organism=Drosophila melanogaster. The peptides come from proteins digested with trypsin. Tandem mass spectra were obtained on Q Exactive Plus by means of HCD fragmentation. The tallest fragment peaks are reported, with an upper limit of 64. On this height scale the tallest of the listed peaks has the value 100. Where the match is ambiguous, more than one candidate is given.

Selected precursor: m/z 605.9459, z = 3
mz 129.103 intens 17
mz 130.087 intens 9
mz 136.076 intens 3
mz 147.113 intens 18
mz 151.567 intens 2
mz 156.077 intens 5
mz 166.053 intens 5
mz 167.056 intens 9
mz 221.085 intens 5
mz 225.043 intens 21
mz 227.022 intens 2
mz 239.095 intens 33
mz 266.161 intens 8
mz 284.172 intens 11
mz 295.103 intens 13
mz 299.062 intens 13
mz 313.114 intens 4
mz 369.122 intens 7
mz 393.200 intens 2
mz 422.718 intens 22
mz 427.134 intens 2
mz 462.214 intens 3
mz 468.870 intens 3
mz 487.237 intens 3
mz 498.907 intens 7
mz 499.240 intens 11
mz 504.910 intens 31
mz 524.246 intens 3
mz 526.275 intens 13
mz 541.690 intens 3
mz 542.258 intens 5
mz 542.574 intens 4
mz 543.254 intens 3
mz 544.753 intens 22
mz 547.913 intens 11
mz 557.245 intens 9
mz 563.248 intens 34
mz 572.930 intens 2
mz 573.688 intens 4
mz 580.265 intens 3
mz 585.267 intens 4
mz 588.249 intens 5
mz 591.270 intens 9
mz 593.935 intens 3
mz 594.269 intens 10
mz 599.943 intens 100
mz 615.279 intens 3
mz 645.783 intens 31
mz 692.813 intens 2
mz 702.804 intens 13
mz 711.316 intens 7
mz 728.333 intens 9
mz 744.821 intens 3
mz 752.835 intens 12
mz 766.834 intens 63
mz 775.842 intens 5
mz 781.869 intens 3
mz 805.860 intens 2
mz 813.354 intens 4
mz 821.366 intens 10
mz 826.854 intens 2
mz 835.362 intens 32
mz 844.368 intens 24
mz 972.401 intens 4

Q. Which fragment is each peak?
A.
y1 147.113
y2 284.172
y4 526.275
y6 728.333
y8 972.401
y12+++ 504.910
y13+++ 543.254
b7++ 422.718
b8++ 487.237
b9++ 544.753
b11++ 645.783
b12++ 702.804
b13++ 766.834
b14++ 835.362
y1-H2O 129.103
y1-NH3 130.087
y2-H2O 266.161
y13-NH3++ 805.860
b14-NH3++ 826.854
prec-H2O+++ 599.943

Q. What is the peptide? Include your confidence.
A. TSDIRRDEDSDNQHK
Est. probability: 99%
Could also be: -